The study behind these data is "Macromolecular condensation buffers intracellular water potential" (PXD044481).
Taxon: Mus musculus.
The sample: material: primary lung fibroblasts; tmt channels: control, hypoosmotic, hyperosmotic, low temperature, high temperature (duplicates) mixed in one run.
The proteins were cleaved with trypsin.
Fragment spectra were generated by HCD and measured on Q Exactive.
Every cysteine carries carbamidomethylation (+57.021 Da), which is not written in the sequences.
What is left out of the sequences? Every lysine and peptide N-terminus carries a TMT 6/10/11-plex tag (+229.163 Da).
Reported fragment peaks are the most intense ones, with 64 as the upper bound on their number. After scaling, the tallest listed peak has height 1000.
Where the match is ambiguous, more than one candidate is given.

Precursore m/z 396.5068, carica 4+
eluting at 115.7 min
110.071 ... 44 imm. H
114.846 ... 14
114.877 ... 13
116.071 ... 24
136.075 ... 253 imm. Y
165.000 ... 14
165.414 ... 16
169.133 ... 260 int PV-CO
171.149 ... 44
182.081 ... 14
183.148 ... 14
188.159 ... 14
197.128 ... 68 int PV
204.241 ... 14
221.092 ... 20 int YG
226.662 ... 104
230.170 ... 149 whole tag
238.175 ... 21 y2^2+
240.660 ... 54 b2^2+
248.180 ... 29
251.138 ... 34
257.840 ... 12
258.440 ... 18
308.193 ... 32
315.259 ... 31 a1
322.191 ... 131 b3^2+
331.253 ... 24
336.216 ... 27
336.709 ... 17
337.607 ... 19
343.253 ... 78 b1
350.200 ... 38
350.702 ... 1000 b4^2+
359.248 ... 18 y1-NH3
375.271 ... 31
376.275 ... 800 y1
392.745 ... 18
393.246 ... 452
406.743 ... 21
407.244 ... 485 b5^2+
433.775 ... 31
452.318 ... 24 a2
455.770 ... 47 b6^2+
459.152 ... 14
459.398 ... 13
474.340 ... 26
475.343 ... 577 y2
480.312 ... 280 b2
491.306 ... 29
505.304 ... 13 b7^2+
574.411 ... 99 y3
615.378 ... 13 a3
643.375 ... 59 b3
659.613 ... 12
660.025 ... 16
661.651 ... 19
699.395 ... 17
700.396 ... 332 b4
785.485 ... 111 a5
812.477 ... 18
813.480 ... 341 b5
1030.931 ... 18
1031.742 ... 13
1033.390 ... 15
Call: LHYGLPVVVK
Probability correct: 99%
Molecular formula: C71[13C]8H129N15[15N]2O16 | Explained intensity: 80% | Cleavages seen: 9 of 9 | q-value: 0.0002 | Protein match: Catenin beta-1 (Ctnnb1, Q02248) | Location: 487-496 | Organism: Mus musculus | Residues the ladder does not order: none